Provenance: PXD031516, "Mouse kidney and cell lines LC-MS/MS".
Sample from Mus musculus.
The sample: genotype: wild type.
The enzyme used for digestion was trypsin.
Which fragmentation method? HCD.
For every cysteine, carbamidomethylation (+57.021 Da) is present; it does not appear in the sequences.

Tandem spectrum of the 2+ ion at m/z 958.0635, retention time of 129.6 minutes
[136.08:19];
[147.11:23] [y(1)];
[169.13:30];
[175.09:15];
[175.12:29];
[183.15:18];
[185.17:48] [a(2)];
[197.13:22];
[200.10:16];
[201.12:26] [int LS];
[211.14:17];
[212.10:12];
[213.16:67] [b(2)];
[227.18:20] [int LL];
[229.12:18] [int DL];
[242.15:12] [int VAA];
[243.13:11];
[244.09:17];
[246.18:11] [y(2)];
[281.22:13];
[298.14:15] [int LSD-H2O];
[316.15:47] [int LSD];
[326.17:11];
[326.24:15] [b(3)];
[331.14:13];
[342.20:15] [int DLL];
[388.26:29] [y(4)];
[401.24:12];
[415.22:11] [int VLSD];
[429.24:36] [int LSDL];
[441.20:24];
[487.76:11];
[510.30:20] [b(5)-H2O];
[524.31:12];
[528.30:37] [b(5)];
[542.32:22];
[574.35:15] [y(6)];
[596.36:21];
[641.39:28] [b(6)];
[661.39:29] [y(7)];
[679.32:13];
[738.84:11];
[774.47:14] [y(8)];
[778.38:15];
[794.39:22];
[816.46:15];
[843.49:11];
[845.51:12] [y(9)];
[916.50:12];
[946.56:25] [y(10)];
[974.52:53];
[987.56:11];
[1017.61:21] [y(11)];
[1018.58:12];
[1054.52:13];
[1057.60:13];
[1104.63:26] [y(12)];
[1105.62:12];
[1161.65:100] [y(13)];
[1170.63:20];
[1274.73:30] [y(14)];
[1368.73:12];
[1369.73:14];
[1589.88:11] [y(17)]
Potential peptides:
* LVLSDLLGSATALSSVAAVK	99%
Precursor error: +4.5 ppm; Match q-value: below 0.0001; Taxon: Mus musculus; Stretches of unproven order: L1-V2, S4-D5, S15-V16